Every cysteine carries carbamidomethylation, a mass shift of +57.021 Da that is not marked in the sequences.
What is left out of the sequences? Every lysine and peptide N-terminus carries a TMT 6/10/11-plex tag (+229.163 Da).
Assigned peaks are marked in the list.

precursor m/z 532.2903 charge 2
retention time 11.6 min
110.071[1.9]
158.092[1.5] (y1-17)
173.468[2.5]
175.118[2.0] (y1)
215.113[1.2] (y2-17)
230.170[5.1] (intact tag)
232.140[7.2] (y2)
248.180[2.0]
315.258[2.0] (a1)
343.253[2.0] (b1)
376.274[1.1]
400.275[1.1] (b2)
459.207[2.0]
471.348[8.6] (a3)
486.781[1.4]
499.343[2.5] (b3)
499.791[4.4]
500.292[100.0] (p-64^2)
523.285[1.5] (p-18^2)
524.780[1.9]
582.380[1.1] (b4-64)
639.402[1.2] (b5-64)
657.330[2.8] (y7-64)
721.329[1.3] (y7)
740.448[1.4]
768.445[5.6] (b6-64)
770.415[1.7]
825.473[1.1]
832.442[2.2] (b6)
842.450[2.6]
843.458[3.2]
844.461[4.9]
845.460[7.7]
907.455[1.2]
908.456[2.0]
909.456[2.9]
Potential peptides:
1. LGVM[Oxidation]GEGR (0.99)
Backbone bonds with an ion: 5 of 7
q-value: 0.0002
Observed mass: 1062.566 Da

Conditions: Origin (species): Thermochaetoides thermophila. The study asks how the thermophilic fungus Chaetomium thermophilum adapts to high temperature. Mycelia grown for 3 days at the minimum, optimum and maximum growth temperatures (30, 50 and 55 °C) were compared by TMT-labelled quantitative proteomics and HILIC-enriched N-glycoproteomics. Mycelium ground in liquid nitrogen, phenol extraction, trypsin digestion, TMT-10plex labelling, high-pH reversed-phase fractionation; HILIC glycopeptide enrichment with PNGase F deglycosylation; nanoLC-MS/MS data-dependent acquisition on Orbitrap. Sample conditions: strain: CGMCC 3.17990; material: mycelium; medium: CCM medium; time: 3 days growth; temperature: 30, 50 and 55 °C mixed in one TMT set; fraction: 9. The peptides come from proteins digested with trypsin. Instrument used: Q Exactive Plus. Fragmentation used: HCD.